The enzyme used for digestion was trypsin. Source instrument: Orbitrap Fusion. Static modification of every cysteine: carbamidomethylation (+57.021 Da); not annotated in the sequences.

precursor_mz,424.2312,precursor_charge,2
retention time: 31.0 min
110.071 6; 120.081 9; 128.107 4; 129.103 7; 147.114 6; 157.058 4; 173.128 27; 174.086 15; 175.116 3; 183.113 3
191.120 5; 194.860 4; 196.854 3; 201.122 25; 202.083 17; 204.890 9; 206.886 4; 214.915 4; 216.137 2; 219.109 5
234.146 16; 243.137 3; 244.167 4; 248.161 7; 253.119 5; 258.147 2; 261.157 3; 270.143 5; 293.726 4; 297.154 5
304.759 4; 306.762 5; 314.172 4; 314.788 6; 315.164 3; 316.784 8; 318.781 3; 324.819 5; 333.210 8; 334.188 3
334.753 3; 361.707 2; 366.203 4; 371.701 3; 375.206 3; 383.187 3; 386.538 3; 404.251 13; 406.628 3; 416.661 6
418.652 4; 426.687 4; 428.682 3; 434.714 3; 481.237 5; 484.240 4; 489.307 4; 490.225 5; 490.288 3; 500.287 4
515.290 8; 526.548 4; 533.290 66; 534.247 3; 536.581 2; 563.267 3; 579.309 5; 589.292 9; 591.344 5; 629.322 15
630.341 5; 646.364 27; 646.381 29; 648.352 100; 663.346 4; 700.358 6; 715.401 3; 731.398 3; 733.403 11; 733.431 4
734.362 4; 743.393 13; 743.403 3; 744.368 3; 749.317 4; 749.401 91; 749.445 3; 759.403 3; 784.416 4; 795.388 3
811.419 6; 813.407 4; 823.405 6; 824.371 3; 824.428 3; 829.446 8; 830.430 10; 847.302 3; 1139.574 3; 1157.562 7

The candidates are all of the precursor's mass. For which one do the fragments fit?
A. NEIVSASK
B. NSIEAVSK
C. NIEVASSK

It is B, NSIEAVSK.

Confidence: 0.90
Peak assignments: 533.290 y5+ | 646.381 y6+ | 202.083 b2+ | 234.146 y2+ | 174.086 a2+ | 404.251 y4+ | 733.403 y7+ | 333.210 y3+ | 515.290 y5-H2O+ | 129.103 y1-H2O+ | 147.114 y1+ | 297.154 b3-H2O+ | 314.172 internal-IEA | 315.164 b3+ | 715.401 y7-H2O+ | 216.137 y2-H2O+ | 258.147 y5-H2O++